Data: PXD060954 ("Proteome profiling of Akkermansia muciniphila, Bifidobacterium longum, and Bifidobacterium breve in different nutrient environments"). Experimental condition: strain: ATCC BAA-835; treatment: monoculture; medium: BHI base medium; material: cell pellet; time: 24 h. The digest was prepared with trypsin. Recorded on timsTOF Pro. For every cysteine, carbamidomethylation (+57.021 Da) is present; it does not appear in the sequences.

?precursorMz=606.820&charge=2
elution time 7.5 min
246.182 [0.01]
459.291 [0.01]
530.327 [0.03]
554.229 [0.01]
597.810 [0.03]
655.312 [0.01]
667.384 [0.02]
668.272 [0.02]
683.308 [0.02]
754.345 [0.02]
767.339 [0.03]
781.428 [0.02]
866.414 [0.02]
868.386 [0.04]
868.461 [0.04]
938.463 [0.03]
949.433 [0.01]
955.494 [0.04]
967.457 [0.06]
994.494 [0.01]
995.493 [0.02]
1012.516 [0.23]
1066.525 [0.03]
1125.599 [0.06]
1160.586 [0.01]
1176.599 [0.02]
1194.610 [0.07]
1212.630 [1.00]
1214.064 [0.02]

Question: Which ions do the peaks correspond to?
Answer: y2 +VK 246.182 | y4 +NV 459.291 | y5 +A 530.327 | y6 +H 667.384 | y7 +N 781.428 | y8 +S 868.461 | y9 +S 955.494 | y10 +G 1012.516 | y11 +L 1125.599 | b7 683.308 | b8 +A 754.345 | b9 +N 868.386 | b10 +V 967.457 | b11 +V 1066.525 | y9-17 938.463 | y10-18 994.494 | y10-17 995.493 | a7 655.312 | p-18^2 597.810 | p 1212.630

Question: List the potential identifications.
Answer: SLGSSNHANVVK - 99%

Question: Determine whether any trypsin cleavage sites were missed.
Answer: Missed sites: 0.

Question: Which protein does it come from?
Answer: Small ribosomal subunit protein uS5 (rpsE, B2UQM7), residues 123 to 134.